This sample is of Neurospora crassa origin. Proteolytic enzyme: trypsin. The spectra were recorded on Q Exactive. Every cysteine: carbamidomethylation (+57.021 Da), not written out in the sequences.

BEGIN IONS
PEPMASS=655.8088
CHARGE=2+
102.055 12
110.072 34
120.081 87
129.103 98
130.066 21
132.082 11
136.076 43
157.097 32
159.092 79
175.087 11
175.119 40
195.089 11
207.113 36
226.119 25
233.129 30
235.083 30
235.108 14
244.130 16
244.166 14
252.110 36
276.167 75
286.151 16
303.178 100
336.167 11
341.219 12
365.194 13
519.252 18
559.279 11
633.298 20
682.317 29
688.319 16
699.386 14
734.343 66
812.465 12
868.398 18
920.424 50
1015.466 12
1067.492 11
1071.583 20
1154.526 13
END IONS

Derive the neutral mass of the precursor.
It comes to 1309.603 Da, via (m/z − 1.00728) × 2.

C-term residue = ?
Arginine (R).

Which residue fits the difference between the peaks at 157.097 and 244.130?
Between the peaks lies a gap of 87.033, matching serine (S), for which the residue mass is 87.032.

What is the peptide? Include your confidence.
GVSFWTQNDTR (near certain, 99%)

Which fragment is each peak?
120.081 imm(F), 129.103 a2, 157.097 b2, 159.092 imm(W), 175.119 y1, 207.113 internal SF-CO, 226.119 b3-H2O, 235.108 internal SF, 244.130 b3, 276.167 y2, 633.298 y5, 734.343 y6, 920.424 b8, 1067.492 y8, 1154.526 y9

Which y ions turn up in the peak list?
y1, y2, y5, y6, y8 and y9.

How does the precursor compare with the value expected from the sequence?
Calc. m/z 655.8098, error -1.6 ppm.

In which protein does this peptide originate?
Dolichyl-phosphate-mannose--protein mannosyltransferase (NCU09332, Q7SD53), residues 580 to 590.